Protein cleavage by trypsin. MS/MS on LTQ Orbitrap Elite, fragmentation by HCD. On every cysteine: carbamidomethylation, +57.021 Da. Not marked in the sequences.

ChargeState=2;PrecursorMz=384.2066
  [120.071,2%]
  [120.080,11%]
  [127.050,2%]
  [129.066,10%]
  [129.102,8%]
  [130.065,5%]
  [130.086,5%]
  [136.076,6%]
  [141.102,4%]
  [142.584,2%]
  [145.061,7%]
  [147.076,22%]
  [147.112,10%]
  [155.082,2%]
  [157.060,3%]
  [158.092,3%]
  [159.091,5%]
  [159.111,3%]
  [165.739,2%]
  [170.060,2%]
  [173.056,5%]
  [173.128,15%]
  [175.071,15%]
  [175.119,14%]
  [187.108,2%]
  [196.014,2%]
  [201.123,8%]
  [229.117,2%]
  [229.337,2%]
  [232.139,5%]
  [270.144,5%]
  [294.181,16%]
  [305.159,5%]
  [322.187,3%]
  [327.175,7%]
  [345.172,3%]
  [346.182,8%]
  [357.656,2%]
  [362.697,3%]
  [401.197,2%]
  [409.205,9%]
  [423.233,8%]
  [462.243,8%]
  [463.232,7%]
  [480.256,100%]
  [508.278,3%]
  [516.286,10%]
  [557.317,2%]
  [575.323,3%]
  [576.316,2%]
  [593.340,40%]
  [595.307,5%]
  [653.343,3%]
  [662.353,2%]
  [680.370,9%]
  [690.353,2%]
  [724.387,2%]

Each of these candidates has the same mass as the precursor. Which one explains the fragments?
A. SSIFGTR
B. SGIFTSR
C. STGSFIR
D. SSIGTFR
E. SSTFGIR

D, SSIGTFR.

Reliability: confident
Fragment matches: 120.080 [immonium F], 147.076 [a2], 157.060 [b2-H2O], 158.092 [y1-NH3], 173.128 [internal SI-CO], 175.071 [b2], 175.119 [y1], 201.123 [internal SI], 270.144 [b3-H2O], 305.159 [y2-NH3], 322.187 [y2], 345.172 [b4], 423.233 [y3], 462.243 [y4-H2O], 463.232 [y4-NH3], 480.256 [y4], 575.323 [y5-H2O], 576.316 [y5-NH3], 593.340 [y5], 680.370 [y6]